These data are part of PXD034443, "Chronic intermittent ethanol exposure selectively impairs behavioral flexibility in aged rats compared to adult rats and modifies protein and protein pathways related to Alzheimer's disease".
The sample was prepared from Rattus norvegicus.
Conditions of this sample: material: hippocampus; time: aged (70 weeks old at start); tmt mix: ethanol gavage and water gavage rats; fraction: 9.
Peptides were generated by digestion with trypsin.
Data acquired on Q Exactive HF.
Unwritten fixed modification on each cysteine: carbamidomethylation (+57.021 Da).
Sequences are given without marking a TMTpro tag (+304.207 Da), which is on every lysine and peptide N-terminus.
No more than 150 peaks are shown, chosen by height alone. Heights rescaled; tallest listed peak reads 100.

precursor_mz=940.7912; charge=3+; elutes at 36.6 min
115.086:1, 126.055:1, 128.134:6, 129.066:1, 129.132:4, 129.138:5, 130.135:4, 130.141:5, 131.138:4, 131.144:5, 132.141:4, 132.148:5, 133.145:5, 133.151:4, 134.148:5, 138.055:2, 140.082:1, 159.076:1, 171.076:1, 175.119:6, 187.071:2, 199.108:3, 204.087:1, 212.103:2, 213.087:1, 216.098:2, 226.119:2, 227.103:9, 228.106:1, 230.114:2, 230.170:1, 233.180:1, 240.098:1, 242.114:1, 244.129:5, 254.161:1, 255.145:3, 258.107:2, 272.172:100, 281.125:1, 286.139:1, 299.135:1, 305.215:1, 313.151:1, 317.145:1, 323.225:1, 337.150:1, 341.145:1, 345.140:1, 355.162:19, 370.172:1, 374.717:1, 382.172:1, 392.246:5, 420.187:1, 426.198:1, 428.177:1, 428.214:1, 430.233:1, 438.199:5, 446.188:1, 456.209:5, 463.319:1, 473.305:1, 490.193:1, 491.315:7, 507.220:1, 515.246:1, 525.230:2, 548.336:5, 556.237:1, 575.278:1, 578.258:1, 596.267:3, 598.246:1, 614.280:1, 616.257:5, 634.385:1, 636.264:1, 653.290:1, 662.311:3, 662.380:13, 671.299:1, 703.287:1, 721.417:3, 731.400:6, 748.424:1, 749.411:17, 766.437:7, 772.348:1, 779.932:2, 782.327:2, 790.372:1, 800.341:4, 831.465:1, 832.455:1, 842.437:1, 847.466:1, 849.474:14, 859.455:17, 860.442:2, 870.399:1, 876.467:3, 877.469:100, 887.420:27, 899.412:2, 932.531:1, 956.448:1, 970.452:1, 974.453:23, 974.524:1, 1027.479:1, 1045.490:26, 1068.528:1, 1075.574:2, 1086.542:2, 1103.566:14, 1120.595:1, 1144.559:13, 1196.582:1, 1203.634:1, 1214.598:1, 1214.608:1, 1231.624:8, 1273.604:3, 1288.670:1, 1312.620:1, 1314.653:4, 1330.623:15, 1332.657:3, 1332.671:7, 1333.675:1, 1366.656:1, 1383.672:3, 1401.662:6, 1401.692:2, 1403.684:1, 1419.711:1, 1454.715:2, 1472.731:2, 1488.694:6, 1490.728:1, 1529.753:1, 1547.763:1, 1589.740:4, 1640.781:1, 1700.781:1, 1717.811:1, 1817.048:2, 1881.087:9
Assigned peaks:
ion	m/z
reporter	128.134
int. AG	129.066
reporter	129.132
reporter	129.138
reporter	130.135
reporter	130.141
reporter	131.138
reporter	131.144
reporter	132.141
reporter	132.148
reporter	133.145
reporter	133.151
reporter	134.148
int. SA	159.076
y1	175.119
int. GE	187.071
int. PE-CO	199.108
int. QT-H2O	212.103
int. DP	213.087
int. SQ	216.098
int. QP	226.119
int. PE	227.103
int. PE 13C	228.106
int. QT	230.114
int. EQ-H2O	240.098
y2-H2O	254.161
y2-NH3	255.145
int. EQ	258.107
y2	272.172
int. GEV	286.139
int. QTS-H2O	299.135
cleaved tag	305.215
int. SQP	313.151
int. QTS	317.145
int. QPE-H2O	337.150
int. SAGE	345.140
int. QPE	355.162
y3-NH3	370.172
b1	392.246
int. EQTS	446.188
int. PEQT	456.209
a2	463.319
b2-H2O	473.305
b2	491.315
b3	548.336
y5	575.278
int. PEQTSA	614.280
int. PQSSTD	616.257
a4	634.385
y6	662.311
b4	662.380
a5	721.417
b5-H2O	731.400
b5	749.411
y7	790.372
a6	849.474
b6-H2O	859.455
b6-NH3	860.442
y8-NH3	870.399
b6	877.469
y8	887.420
y9-H2O	956.448
y9	974.453
b7	974.524
y10-H2O	1027.479
y10	1045.490
a8	1075.574
b8-NH3	1086.542
b8	1103.566
y11	1144.559
a9	1203.634
b9-NH3	1214.598
b9	1231.624
y12	1273.604
y13-H2O	1312.620
b10-H2O	1314.653
y13	1330.623
b10	1332.671
b10 13C	1333.675
y14	1401.662
b11-H2O	1401.692
b11	1419.711
b12-H2O	1472.731
y15	1488.694
b12	1490.728
b13-H2O	1529.753
b13	1547.763
y16	1589.740
y17-NH3	1700.781
y17	1717.811
Candidate peptides:
  SVGNSQPEQTSAGEVASPQSSTDPR: high
Modifications: only the fixed ones
Calculated mass: 2819.3494 Da
Error: +0.8 ppm
Matched intensity: 87%
Order taken from the database: S21-D23